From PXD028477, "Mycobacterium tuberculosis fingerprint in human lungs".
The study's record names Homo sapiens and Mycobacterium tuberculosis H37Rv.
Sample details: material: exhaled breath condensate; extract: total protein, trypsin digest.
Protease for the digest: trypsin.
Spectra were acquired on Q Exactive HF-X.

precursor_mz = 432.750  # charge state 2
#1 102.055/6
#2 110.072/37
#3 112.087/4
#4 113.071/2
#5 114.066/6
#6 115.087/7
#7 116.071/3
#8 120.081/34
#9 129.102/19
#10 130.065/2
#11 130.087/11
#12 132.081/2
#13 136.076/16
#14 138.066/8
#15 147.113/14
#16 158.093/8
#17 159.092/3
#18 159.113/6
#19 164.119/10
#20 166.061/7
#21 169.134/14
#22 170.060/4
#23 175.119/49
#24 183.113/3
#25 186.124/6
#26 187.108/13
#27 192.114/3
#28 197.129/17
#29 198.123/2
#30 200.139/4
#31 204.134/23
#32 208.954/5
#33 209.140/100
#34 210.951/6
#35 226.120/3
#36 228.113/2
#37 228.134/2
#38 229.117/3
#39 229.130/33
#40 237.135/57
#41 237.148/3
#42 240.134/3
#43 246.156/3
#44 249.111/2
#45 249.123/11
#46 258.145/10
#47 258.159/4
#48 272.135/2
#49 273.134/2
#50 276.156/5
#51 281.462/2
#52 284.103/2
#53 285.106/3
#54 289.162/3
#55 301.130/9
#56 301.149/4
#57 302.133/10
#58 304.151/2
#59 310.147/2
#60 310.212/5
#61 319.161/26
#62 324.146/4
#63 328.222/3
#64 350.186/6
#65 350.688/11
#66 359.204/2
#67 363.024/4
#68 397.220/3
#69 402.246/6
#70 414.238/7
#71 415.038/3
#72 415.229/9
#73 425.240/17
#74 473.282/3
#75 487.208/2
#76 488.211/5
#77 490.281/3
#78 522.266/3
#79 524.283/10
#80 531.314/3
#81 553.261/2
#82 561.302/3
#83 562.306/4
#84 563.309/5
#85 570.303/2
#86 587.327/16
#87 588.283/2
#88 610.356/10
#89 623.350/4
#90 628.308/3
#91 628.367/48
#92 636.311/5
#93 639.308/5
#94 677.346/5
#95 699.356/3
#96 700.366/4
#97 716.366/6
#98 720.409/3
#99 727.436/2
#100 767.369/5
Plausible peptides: {"HVPVLDGK": "secure"}
Formula: C39H65N11O11
Cleavages seen: 6 of 7
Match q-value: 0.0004
Protein match: Conserved protein (Rv2406c, P71737)
Protein positions: 102-109
Species: Mycobacterium tuberculosis
Neutral mass: 863.485 Da
Residues the ladder does not order: V4-L5
Peak annotations: H immonium 110.07 | y1-H2O 129.10 | y1-NH3 130.09 | y1 147.11 | internal VP-CO 169.13 | y2-H2O 186.12 | y2-NH3 187.11 | internal VP 197.13 | y2 204.13 | a2 209.14 | internal LD 229.12 | b2 237.14 | y3-H2O 301.15 | y3-NH3 302.13 | internal PVL 310.21 | y3 319.16 | y4-H2O 414.24 | internal PVLD 425.24 | y5 531.31 | y6-H2O 610.36 | y6 628.37 | y7 727.44